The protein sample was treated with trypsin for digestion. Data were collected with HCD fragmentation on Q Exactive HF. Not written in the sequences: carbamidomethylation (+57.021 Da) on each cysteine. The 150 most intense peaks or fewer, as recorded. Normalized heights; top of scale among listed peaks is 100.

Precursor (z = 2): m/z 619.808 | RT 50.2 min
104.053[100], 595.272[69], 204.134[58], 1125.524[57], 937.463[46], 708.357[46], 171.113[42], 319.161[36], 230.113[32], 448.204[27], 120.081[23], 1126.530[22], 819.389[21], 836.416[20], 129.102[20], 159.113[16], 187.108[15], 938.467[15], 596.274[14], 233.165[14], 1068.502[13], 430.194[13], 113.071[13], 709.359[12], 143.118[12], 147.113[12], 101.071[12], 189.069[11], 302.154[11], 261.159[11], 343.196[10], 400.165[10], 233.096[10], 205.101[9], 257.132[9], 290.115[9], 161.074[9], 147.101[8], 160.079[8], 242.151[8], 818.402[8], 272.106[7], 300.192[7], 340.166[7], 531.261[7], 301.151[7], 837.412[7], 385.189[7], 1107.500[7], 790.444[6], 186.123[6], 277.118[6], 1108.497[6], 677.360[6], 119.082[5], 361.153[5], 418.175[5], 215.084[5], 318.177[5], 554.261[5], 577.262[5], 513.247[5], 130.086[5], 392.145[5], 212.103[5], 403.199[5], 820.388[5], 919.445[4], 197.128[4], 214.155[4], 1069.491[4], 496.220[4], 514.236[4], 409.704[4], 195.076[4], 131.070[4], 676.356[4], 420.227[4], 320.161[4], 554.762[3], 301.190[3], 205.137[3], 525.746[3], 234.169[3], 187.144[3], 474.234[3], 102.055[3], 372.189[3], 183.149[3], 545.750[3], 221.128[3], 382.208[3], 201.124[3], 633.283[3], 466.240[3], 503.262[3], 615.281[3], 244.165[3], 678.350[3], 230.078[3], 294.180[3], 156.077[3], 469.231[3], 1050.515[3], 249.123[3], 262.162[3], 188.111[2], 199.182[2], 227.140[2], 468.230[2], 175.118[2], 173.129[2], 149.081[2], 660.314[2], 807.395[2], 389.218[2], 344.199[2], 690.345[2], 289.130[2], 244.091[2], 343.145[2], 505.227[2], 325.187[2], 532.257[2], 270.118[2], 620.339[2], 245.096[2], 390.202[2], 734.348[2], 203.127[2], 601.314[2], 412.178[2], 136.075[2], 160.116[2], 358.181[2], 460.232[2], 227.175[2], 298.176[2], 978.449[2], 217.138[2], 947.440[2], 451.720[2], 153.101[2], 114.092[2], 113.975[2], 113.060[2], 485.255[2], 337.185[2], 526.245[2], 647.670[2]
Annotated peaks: 147.11 (y1), 204.13 (y2), 319.16 (y3), 448.20 (y4), 595.27 (y5), 708.36 (y6), 836.42 (y7), 937.46 (y8), 469.23 (y8^2+), 1068.50 (y9), 1125.52 (y10), 171.11 (b2), 302.15 (b3), 403.20 (b4), 531.26 (b5), 129.10 (y1-H2O), 130.09 (y1-NH3), 186.12 (y2-H2O), 187.11 (y2-NH3), 301.15 (y3-H2O), 430.19 (y4-H2O), 577.26 (y5-H2O), 690.35 (y6-H2O), 818.40 (y7-H2O), 819.39 (y7-NH3), 409.70 (y7-H2O^2+), 919.45 (y8-H2O), 460.23 (y8-H2O^2+), 525.75 (y9-H2O^2+), 554.26 (y10-H2O^2+), 153.10 (b2-H2O), 385.19 (b4-H2O), 513.25 (b5-H2O), 514.24 (b5-NH3), 143.12 (a2), 503.26 (a5), 161.07 (internal-GM-CO), 189.07 (internal-GM), 205.10 (internal-MT-CO), 212.10 (internal-TQ-H2O), 214.16 (internal-QI-CO), 215.08 (internal-MT-H2O), 230.11 (internal-TQ), 233.10 (internal-MT), 233.17 (internal-IF-CO), 242.15 (internal-QI), 249.12 (internal-FE-CO), 261.16 (internal-IF), 272.11 (internal-GMT-H2O), 277.12 (internal-FE), 290.12 (internal-GMT), 325.19 (internal-TQI-H2O), 343.15 (internal-MTQ-H2O), 343.20 (internal-TQI), 361.15 (internal-MTQ), 372.19 (internal-IFE-H2O), 389.22 (internal-QIF), 390.20 (internal-IFE), 392.15 (internal-FED), 418.18 (internal-GMTQ), 505.23 (internal-IFED), 101.07 (immonium Q), 102.06 (immonium E), 104.05 (immonium M), 120.08 (immonium F), 188.11 (y2-NH3 isotope), 205.14 (y2 isotope), 234.17 (internal-IF-CO isotope), 262.16 (internal-IF isotope), 320.16 (y3 isotope), 344.20 (internal-TQI isotope), 526.25 (y9-H2O^2+ isotope), 554.76 (y10-H2O^2+ isotope), 596.27 (y5 isotope), 709.36 (y6 isotope), 820.39 (y7-NH3 isotope), 837.41 (y7 isotope), 938.47 (y8 isotope), 1126.53 (y10 isotope)
Best match: IGMTQIFEDGK
Confidence: near certain
PTMs: none
Molecular formula: C54H87N13O18S
Matched intensity: 80%
Bond coverage: 10 of 10
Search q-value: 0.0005
Neutral mass: 1237.601 Da
Order taken from the database: none